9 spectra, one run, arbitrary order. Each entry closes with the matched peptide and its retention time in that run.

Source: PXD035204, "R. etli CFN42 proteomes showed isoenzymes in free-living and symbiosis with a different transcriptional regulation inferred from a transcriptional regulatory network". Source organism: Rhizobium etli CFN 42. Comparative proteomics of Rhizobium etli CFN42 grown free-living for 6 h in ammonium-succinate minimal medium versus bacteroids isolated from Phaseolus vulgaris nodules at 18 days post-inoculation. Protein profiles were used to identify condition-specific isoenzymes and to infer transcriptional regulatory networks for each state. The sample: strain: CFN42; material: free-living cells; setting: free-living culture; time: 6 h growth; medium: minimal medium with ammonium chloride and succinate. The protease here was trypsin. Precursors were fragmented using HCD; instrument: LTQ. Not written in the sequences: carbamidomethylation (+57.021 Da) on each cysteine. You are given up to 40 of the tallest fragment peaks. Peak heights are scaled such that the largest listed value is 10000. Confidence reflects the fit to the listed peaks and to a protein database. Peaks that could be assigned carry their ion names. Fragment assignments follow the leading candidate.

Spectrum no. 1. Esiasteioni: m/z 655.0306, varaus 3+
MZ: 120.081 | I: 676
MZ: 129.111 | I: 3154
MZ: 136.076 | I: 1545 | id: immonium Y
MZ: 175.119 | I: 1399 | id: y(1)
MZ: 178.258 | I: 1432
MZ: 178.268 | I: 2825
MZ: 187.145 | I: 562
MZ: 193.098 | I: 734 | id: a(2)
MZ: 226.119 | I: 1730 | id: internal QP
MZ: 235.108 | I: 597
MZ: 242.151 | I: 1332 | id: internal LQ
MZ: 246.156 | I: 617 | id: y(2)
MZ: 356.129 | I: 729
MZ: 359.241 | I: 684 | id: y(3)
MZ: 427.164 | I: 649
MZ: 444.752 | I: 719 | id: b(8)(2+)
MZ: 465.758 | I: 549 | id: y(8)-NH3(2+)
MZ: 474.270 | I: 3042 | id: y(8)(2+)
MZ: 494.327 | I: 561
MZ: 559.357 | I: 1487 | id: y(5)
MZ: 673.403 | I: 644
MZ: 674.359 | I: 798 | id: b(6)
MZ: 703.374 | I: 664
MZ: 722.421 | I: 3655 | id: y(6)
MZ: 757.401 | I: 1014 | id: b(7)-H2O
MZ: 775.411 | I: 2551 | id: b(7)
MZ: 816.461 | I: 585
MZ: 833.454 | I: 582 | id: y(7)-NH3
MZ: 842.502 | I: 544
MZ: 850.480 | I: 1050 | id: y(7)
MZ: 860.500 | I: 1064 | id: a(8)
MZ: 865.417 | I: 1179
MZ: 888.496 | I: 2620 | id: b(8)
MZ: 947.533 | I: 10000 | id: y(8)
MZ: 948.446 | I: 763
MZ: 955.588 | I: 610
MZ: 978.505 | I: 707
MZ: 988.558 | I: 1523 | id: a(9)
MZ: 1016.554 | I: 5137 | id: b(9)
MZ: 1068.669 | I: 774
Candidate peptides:
* GYTRPVTLQPQYSLLAR: 99%
RT (min): 113.9

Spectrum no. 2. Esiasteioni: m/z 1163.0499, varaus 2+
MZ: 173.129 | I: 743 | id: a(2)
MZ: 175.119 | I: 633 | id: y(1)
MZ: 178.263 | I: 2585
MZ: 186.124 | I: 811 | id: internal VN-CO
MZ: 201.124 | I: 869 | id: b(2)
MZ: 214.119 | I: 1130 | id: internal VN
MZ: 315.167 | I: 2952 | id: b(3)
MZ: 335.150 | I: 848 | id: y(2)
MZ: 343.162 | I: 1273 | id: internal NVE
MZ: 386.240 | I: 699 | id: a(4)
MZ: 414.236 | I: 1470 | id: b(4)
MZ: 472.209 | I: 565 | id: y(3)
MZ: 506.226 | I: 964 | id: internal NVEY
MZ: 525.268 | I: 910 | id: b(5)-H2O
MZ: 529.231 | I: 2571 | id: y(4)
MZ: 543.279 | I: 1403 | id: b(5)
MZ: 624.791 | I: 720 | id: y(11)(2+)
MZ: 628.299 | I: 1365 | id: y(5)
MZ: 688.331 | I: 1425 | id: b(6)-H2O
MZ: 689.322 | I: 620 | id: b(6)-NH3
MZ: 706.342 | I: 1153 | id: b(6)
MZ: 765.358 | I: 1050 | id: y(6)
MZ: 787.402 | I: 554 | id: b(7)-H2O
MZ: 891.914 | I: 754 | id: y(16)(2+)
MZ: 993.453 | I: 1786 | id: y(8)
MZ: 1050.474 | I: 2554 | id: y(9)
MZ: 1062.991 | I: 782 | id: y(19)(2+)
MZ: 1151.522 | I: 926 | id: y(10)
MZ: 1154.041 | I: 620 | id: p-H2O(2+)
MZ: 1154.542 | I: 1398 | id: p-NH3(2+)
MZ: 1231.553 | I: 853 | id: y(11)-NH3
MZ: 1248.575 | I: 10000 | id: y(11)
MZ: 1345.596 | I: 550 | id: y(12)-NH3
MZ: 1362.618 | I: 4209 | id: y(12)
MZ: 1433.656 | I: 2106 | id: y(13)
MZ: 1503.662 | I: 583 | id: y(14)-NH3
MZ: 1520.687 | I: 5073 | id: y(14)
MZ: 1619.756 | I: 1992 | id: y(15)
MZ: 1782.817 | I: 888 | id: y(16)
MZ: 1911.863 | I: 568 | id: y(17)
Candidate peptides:
* TVNVEYVSANPTGPMHVGHCR: 99%
RT (min): 82.0

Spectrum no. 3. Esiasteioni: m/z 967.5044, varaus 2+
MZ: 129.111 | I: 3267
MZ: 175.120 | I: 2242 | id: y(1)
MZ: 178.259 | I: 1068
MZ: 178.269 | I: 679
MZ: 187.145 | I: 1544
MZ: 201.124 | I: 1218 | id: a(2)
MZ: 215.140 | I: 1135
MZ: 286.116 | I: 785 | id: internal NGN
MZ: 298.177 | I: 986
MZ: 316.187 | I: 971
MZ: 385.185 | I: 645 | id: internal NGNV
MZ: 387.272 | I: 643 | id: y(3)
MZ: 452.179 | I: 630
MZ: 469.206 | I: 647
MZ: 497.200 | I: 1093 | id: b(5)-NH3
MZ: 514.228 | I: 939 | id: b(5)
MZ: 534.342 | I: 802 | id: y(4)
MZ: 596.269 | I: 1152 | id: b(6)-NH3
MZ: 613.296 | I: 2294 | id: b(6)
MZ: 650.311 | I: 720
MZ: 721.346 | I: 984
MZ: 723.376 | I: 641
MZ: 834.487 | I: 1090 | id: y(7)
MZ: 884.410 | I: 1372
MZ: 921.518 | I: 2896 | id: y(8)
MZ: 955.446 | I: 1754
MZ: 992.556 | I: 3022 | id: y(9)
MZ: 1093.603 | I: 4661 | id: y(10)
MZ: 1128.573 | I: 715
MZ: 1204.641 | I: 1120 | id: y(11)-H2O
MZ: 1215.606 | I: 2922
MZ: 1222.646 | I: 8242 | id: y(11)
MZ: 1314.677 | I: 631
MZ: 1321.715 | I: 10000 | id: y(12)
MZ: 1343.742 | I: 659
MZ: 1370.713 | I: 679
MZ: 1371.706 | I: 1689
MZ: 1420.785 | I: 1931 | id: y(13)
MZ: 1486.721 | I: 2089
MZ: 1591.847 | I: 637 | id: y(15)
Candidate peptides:
* DLNGNVVETASSNVFLVR: 99%
RT (min): 159.8

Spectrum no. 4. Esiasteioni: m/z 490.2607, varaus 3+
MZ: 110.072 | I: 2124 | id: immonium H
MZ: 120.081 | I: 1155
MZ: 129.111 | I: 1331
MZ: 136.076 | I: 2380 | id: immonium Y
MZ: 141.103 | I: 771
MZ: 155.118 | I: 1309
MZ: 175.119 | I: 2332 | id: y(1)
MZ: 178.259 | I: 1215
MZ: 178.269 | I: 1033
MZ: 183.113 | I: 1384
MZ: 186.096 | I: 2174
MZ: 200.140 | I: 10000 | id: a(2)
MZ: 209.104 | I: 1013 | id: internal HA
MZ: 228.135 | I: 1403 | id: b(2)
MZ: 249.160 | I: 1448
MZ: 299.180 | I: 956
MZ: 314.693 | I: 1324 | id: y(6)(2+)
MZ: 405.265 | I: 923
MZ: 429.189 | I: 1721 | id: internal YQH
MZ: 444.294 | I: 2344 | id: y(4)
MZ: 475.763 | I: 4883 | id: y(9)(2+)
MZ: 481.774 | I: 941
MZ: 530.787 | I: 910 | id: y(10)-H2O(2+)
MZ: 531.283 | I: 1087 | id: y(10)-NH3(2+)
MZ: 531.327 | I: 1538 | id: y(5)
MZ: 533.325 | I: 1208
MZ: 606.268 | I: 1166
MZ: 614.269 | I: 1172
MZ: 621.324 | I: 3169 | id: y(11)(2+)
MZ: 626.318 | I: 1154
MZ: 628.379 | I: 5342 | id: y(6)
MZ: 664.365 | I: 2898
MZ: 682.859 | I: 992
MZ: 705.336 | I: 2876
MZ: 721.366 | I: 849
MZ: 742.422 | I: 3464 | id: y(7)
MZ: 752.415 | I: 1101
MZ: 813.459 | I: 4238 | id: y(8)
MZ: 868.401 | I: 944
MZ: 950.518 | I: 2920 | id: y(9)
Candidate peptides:
* NIYQHANPSAVVR: 99%
RT (min): 58.1

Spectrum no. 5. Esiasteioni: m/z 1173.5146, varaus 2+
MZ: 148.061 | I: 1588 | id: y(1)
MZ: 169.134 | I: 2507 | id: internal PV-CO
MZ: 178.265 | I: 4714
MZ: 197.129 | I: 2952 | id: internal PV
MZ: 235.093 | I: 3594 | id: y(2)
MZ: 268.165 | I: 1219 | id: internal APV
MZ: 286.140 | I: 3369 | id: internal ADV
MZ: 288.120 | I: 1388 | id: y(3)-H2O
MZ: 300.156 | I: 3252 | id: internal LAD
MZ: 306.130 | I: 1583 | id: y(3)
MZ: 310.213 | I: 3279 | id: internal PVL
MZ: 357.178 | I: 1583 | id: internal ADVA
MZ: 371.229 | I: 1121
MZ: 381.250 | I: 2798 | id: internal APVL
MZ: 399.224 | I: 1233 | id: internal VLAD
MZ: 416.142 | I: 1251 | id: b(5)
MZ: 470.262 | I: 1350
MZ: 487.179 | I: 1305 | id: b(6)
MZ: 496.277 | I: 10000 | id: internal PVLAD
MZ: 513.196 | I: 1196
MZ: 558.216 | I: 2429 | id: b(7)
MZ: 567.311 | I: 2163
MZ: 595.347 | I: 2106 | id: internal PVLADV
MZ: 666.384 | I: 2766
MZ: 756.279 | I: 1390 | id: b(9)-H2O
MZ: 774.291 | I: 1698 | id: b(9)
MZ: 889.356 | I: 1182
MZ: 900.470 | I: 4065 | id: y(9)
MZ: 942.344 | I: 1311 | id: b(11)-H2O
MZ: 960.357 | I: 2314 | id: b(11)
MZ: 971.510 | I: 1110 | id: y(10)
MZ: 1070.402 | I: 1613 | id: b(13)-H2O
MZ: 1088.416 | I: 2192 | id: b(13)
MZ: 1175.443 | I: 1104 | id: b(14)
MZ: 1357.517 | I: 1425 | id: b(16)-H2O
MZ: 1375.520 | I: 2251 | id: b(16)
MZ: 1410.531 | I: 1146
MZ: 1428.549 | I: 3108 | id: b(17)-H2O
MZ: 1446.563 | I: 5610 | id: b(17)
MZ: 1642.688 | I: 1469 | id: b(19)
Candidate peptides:
* GADGDAASEGEGASAEAPVLADVASE: 99%
RT (min): 148.3

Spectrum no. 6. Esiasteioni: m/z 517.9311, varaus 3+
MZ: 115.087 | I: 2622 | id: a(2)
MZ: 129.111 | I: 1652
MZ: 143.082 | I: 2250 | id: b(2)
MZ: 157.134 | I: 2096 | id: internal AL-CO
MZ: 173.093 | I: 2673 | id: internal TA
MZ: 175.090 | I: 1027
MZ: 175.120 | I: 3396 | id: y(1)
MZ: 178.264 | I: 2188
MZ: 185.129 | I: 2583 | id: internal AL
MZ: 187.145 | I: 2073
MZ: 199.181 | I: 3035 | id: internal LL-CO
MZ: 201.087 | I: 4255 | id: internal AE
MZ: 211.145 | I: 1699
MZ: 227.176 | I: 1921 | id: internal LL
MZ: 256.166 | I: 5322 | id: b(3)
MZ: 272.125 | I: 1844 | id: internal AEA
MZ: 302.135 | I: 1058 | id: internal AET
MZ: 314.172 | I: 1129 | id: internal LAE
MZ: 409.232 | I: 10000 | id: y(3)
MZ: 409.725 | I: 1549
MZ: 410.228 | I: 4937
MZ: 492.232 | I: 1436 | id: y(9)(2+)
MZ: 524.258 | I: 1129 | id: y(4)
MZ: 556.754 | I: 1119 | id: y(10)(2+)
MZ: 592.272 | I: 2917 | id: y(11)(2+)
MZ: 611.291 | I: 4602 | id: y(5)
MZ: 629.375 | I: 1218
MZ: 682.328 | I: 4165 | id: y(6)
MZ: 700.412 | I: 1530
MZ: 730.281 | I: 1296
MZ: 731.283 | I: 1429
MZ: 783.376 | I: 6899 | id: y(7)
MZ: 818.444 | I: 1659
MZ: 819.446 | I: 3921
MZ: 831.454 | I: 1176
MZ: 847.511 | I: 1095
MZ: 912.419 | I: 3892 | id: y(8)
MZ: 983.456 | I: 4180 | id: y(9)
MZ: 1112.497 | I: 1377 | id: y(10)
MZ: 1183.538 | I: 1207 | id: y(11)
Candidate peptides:
* AALLAEAETASDPHR: 99%
RT (min): 77.8

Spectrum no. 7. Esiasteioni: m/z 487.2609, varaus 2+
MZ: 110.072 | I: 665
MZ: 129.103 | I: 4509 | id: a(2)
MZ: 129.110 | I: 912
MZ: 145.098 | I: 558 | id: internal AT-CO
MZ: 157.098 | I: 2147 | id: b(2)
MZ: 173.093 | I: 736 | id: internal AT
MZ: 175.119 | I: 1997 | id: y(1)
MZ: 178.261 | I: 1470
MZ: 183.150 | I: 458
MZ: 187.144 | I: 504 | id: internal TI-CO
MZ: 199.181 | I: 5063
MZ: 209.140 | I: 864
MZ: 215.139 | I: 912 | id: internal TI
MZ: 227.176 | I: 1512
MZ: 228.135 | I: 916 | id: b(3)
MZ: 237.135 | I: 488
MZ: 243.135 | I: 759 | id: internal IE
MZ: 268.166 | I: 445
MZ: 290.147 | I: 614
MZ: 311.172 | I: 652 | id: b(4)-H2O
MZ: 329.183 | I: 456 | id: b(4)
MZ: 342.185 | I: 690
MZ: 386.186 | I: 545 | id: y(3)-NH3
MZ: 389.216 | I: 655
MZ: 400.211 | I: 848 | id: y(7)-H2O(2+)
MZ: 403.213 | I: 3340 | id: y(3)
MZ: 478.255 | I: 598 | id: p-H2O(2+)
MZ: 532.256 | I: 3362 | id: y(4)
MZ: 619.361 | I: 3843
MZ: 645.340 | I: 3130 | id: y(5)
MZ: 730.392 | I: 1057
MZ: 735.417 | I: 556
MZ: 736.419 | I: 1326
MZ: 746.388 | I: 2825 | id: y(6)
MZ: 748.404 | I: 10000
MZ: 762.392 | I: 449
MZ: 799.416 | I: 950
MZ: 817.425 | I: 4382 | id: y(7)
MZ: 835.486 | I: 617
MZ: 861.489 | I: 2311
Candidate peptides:
* GVATIEPMR: 99%
RT (min): 66.3

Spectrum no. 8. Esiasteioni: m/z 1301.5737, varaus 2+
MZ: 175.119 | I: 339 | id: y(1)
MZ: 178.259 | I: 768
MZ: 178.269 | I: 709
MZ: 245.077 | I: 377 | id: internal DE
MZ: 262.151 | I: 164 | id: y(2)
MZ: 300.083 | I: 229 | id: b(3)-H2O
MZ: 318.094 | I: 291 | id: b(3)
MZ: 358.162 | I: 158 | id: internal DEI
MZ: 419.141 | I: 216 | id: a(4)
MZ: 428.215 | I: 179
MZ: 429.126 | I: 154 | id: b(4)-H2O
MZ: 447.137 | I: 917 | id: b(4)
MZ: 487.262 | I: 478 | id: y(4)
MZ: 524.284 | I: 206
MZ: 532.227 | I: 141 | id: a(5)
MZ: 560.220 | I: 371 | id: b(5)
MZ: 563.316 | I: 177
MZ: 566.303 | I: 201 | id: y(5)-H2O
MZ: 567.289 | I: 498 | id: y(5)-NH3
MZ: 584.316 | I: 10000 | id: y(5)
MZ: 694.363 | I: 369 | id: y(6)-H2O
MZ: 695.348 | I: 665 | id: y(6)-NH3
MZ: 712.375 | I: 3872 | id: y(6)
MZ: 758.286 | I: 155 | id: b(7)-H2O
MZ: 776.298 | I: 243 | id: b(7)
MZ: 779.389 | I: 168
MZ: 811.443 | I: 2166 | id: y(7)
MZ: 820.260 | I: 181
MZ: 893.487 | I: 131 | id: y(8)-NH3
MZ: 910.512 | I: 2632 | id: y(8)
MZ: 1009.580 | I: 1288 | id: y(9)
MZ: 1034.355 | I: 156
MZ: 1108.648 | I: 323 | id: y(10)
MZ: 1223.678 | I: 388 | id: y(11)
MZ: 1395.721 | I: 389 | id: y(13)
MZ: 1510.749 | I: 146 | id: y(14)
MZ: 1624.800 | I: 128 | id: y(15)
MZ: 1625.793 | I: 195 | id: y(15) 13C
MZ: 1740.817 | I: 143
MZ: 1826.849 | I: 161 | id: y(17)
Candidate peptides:
* DSDEIDTSDNDGDDVVVVQPPQSR: 99%
RT (min): 122.3

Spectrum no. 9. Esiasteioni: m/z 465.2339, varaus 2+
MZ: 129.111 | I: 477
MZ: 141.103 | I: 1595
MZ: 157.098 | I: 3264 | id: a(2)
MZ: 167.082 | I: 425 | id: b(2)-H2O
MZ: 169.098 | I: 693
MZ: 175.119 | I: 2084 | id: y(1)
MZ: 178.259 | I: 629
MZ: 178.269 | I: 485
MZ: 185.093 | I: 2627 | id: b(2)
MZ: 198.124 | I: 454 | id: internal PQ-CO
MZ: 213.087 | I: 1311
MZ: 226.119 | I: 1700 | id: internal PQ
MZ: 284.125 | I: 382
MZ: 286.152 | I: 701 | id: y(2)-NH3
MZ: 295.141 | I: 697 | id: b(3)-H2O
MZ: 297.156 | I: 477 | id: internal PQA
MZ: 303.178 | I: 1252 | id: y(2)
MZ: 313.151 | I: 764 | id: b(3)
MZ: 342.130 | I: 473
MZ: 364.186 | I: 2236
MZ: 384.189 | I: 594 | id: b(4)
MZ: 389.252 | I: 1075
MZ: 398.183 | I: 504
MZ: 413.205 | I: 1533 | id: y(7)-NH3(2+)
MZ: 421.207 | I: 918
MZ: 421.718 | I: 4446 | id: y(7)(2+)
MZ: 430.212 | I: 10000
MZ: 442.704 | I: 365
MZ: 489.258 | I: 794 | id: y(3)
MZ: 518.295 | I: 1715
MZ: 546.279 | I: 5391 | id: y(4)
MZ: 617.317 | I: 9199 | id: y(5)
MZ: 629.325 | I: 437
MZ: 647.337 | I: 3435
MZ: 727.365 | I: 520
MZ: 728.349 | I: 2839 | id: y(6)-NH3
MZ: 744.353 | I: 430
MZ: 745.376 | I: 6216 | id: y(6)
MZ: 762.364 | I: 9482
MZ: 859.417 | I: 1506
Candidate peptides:
* SPQAGWQR: 99%
Probable second peptide in the scan: APDEETLR [z=2] - b(2) 169.098, b(3) 284.125, y(3) 389.252, y(4) 518.295, y(5) 647.337, y(6) 762.364, y(7) 859.417
RT (min): 37.7